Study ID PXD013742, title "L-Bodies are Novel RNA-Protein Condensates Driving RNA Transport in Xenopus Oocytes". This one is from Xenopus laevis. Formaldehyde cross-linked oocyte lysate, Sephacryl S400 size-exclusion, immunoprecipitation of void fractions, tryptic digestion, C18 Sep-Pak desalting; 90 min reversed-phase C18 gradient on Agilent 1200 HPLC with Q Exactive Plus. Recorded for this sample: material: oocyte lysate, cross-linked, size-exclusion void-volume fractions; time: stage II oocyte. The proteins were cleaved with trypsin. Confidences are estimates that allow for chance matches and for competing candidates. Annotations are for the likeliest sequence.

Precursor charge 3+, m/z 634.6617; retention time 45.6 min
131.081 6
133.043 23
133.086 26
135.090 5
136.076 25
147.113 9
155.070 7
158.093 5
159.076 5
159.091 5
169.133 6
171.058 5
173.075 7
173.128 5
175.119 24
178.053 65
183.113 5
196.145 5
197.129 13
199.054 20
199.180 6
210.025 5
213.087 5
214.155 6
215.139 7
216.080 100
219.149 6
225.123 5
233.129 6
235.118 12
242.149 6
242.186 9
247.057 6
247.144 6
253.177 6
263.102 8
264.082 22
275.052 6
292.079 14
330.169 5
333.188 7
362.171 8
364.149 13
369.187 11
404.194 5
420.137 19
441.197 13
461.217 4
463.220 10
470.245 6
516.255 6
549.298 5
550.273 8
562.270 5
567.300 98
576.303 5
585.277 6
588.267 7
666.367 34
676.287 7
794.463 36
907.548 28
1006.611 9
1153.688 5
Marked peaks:
- 133.043: a1
- 158.093: y1-NH3
- 175.119: y1
- 264.082: a2
- 292.079: b2
- 333.188: y3
- 362.171: int. DFV
- 364.149: int. TDF
- 420.137: b3
- 463.220: int. TDFV
- 470.245: y4
- 550.273: y5-NH3
- 567.300: y5
- 666.367: y6
- 794.463: y7
- 907.548: y8
- 1006.611: y9
- 1153.688: y10
Proposed sequence: C(cam)MQLTDFVIKVPHSAR (prob. 99%)
PTMs: carbamidomethylation on C1
Calculated mass: 1900.9652 Da
Precursor error: -1.0 ppm
Share of listed intensity explained: 42%
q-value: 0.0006
Observed mass: 1900.963 Da
Residues whose order the peaks leave open: C1-M2, L4-D6, S14-A15